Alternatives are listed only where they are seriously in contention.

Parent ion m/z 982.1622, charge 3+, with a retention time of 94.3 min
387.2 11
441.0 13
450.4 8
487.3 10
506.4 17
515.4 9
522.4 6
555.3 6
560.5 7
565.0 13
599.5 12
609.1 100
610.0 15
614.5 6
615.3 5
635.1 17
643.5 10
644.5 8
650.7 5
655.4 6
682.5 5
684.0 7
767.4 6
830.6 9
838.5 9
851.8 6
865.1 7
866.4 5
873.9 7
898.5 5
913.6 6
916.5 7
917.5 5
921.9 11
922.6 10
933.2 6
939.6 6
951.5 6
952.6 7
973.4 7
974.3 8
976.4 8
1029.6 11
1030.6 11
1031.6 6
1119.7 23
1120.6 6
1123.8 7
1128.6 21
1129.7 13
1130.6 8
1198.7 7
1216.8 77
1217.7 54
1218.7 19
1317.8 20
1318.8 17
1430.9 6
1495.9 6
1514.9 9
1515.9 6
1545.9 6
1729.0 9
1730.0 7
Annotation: y4 = 522.4, y7 = 767.4, y8 = 838.5, y9 = 951.5, y11 = 1119.7, y11^2 = 560.5, y12 = 1216.8, y12^2 = 609.1, y13 = 1317.8, y14 = 1430.9, y15 = 1545.9, b4 = 487.3, b6 = 655.4, b9 = 916.5, b10 = 1029.6, b10^2 = 515.4, b11 = 1128.6, b11^2 = 565.0, b15 = 1514.9, b17 = 1729.0, b17^2 = 865.1, b18^2 = 913.6, y12-H2O = 1198.7, b9-H2O = 898.5, b12-H2O^2 = 599.5, b13-H2O^2 = 635.1, p-H2O^3 = 976.4, y11+i = 1120.6, b11+i = 1129.7, y12+i = 1217.7, y13+i = 1318.8, b15+i = 1515.9
Top hit: HSDFPASSSLVSALDITPPALASASPYSR
Est. probability: 0.99
Alternatives: nothing close
PTMs: none; Monoisotopic mass: 2943.4614 Da; Intensity explained: 66%; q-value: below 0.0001; Observed mass: 2943.465 Da; Order not fixed by the main ion series: H1-F4, P5-A6, S12-L14, P19-A20, S23-S25, P26-R29

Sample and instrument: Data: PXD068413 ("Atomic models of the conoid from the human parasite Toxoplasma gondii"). Sample origin: Toxoplasma gondii. The protease here was trypsin. Instrument used: Orbitrap Eclipse. Low-resolution MS/MS; allow 0.5 m/z on fragment masses.